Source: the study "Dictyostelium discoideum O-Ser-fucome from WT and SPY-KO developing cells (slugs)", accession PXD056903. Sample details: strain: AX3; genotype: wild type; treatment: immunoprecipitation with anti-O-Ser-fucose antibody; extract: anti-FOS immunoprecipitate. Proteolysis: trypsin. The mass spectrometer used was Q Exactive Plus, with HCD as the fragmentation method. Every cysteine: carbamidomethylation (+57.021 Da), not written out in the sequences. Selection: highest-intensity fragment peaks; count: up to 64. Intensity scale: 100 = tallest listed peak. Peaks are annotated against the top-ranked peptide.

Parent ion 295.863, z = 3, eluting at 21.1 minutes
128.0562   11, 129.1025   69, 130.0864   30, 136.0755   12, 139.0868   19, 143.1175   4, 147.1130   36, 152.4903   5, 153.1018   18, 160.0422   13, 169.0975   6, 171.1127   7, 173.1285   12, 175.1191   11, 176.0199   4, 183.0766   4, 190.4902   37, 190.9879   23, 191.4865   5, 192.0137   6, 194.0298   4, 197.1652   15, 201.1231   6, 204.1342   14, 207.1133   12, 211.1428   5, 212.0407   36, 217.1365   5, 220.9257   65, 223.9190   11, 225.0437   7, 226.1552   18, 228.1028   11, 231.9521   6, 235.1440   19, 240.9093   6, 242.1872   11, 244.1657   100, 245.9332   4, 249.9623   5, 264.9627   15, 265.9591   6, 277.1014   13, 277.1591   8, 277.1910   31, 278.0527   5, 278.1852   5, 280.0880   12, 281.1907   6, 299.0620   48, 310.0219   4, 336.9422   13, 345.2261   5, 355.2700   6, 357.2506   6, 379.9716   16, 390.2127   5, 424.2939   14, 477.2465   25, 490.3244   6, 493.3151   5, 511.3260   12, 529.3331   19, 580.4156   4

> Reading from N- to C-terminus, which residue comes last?
Lysine, symbol K.

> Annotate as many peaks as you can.
147.1130 = y1+ +K | 244.1657 = y2+ +P | 357.2506 = y3+ +L | 242.1872 = b2+ +KI | 355.2700 = b3+ +L | 529.3331 = b5+ +SS | 129.1025 = y1-H2O+ | 130.0864 = y1-NH3+ | 226.1552 = y2-H2O+ | 424.2939 = b4-H2O+ | 511.3260 = b5-H2O+

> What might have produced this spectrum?
KILSSLPK
Confidence: 0.85
Other candidates: KLLSSLPK (confidence 0.15)
Leucine and isoleucine cannot be told apart here.

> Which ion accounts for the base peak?
Peak m/z 244.1657 -> y2+: the last 2 residues (PK), charge 1+.